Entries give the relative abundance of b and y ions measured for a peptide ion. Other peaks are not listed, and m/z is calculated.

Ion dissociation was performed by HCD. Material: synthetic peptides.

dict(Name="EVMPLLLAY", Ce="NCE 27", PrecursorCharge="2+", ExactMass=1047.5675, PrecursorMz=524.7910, masses=[182.0812, 229.1183, 253.1183, 360.1588, 366.2024, 570.2956, 683.3796, 689.4232, 796.4637, 820.4637, 867.5009], heights=[100, 8, 61, 3, 7, 11, 53, 12, 24, 3, 10], assignment=["y1", "b2", "y2", "b3", "y3", "b5", "b6", "y6", "b7", "y7", "b8"])

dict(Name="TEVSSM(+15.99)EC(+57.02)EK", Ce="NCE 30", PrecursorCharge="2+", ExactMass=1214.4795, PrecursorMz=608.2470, masses=[147.1128, 231.0975, 276.1554, 330.1660, 400.1517, 417.1980, 436.1860, 443.6677, 493.2019, 565.2286, 712.2640, 799.2961, 886.3281, 985.3965, 1114.4391], heights=[2, 100, 1, 10, 2, 2, 6, 4, 9, 5, 5, 17, 60, 47, 2], assignment=["y1", "b2", "y2", "b3", "y6^2", "b4", "y3", "y7^2", "y8^2", "y4", "y5", "y6", "y7", "y8", "y9"])

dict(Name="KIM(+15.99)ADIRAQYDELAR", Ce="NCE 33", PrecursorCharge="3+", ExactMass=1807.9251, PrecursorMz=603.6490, masses=[175.1190, 242.1863, 246.1561, 359.2401, 389.2217, 458.2577, 488.2827, 522.2869, 561.2885, 575.2858, 603.8186, 617.8306, 661.3321, 675.3441, 710.8626, 725.8534, 766.3730, 784.3803, 840.9223, 894.4316, 965.4687], heights=[18, 4, 2, 6, 1, 1, 14, 1, 3, 12, 7, 100, 7, 6, 15, 3, 4, 29, 16, 3, 4], assignment=["y1", "b2", "y2", "y3", "b3", "b8^2", "y4", "b9^2", "y9^2", "b5", "b10^2", "y10^2", "b11^2", "y11^2", "y12^2", "b12^2", "y6", "y13^2", "y14^2", "y7", "y8"])

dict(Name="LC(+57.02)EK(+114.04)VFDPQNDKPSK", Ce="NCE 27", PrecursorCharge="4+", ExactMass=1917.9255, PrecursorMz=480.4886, masses=[147.1128, 274.1220, 305.1628, 323.1549, 331.1976, 372.6891, 403.1646, 408.7141, 446.2233, 457.2405, 459.2926, 503.7368, 514.7540, 549.2775, 574.3195, 588.2882, 602.6211, 637.8224, 645.3025, 688.3624, 744.3709, 816.4210, 913.4738, 1028.5007], heights=[5, 11, 3, 5, 8, 4, 4, 2, 1, 100, 4, 3, 18, 3, 2, 36, 10, 7, 5, 7, 5, 2, 9, 2], assignment=["y1", "b2", "y8^3", "b4^2", "y3", "b5^2", "b3", "y7^2", "b6^2", "y8^2", "y4", "b7^2", "y9^2", "y13^3", "y5", "y10^2", "y14^3", "y11^2", "b4", "y6", "b5", "y7", "y8", "y9"])

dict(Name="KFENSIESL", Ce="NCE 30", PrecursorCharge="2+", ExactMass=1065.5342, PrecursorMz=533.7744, masses=[132.1019, 219.1339, 348.1765, 405.2133, 606.2882, 719.3723, 848.4149, 935.4469], heights=[78, 100, 12, 11, 18, 24, 40, 17], assignment=["y1", "y2", "y3", "b3", "b5", "b6", "b7", "b8"])

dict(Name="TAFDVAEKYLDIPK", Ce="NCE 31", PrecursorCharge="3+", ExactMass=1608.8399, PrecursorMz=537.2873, masses=[147.1128, 173.0921, 244.1656, 320.1605, 357.2496, 435.1874, 438.7631, 472.2766, 503.2844, 534.2559, 538.8030, 585.3607, 588.3372, 645.8506, 719.3848, 748.4240, 754.9034, 876.5189, 1005.5615, 1076.5986], heights=[8, 51, 83, 2, 22, 3, 3, 5, 2, 2, 12, 5, 25, 24, 100, 10, 23, 7, 6, 8], assignment=["y1", "b2", "y2", "b3", "y3", "b4", "y7^2", "y4", "y8^2", "b5", "y9^2", "y5", "y10^2", "y11^2", "y12^2", "y6", "y13^2", "y7", "y8", "y9"])

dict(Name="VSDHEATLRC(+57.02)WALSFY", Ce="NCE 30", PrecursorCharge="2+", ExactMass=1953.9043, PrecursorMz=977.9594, masses=[182.0812, 329.1496, 416.1816, 439.1936, 529.2657, 568.2361, 639.2733, 678.3117, 713.8303, 740.3210, 770.3723, 813.8883, 827.3958, 853.4050, 887.4225, 1009.5061, 1102.5139, 1215.5979, 1316.6456, 1355.6161, 1387.6827, 1426.6532, 1516.7253, 1539.7373, 1626.7693], heights=[10, 24, 5, 12, 5, 24, 12, 26, 100, 5, 71, 76, 12, 5, 17, 10, 10, 7, 14, 7, 19, 12, 14, 12, 5], assignment=["y1", "y2", "y3", "b4", "y4", "b5", "b6", "b11^2", "b12^2", "b7", "b13^2", "b14^2", "y13^2", "b8", "b15^2", "b9", "y8", "y9", "y10", "b11", "y11", "b12", "y12", "b13", "b14"])

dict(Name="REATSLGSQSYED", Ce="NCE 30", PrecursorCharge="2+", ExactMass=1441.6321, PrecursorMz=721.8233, masses=[134.0448, 263.0874, 286.1510, 357.1881, 358.1903, 401.7063, 426.1507, 458.2358, 465.7356, 509.2516, 513.1827, 545.2678, 641.2413, 655.3046, 658.3519, 715.3734, 802.4053, 930.4639, 1017.4960, 1180.5593], heights=[22, 44, 6, 10, 12, 9, 24, 26, 15, 53, 4, 29, 6, 9, 90, 47, 57, 91, 100, 66], assignment=["y1", "y2", "b2", "b3", "b7^2", "b8^2", "y3", "b4", "b9^2", "b10^2", "y4", "b5", "y5", "b12^2", "b6", "b7", "b8", "b9", "b10", "b11"])

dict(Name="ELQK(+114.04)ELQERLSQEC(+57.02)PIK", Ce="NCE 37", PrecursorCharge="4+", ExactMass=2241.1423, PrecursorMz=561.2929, masses=[147.1128, 243.1339, 260.1969, 357.2496, 517.2803, 565.8030, 613.3304, 630.3243, 646.3229, 667.3458, 694.3536, 742.3730, 750.8956, 774.3815, 815.4169, 861.4135], heights=[95, 9, 23, 100, 34, 11, 9, 53, 13, 10, 89, 33, 66, 11, 33, 21], assignment=["y1", "b2", "y2", "y3", "y4", "y9^2", "b4", "y10^2", "y5", "y15^3", "y11^2", "b5", "y12^2", "y6", "y13^2", "y7"])

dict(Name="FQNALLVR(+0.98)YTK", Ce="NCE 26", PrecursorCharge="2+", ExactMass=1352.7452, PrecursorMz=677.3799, masses=[147.1128, 248.1605, 276.1343, 390.1772, 411.2238, 461.2143, 568.3090, 574.2984, 603.8457, 667.3774, 687.3824, 780.4614, 786.4509, 893.5455, 964.5826, 1078.6255, 1106.5994], heights=[14, 7, 90, 23, 20, 22, 22, 8, 12, 26, 4, 42, 3, 47, 24, 100, 2], assignment=["y1", "y2", "b2", "b3", "y3", "b4", "y4", "b5", "y10^2", "y5", "b6", "y6", "b7", "y7", "y8", "y9", "b9"])

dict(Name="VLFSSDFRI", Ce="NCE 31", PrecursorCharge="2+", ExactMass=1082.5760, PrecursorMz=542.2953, masses=[213.1598, 288.2030, 360.2282, 435.2714, 436.2191, 550.2984, 637.3304, 724.3624, 871.4308, 984.5149], heights=[28, 1, 2, 27, 2, 3, 15, 44, 100, 11], assignment=["b2", "y2", "b3", "y3", "y7^2", "y4", "y5", "y6", "y7", "y8"])

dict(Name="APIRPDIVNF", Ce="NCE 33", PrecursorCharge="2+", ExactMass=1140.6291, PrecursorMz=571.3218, masses=[166.0863, 169.0972, 280.1292, 325.6847, 379.1976, 382.2267, 431.7609, 438.2823, 488.7823, 650.3621, 763.4461, 860.4625, 862.5145, 973.5466, 976.5574, 1070.5994], heights=[45, 8, 52, 21, 3, 14, 9, 16, 6, 64, 100, 3, 81, 4, 27, 1], assignment=["y1", "b2", "y2", "b6^2", "y3", "b7^2", "b8^2", "b4", "b9^2", "b6", "b7", "y7", "b8", "y8", "b9", "y9"])

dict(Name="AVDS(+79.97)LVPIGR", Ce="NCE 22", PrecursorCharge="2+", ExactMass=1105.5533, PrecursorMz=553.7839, masses=[171.1128, 232.1404, 286.1397, 442.2773, 468.7311, 518.2654, 541.3456, 566.2222, 654.4297, 665.2906, 821.4281, 936.4550], heights=[10, 6, 4, 100, 8, 2, 22, 6, 3, 17, 3, 11], assignment=["b2", "y2", "b3", "y4", "y8^2", "y9^2", "y5", "b5", "y6", "b6", "y7", "y8"])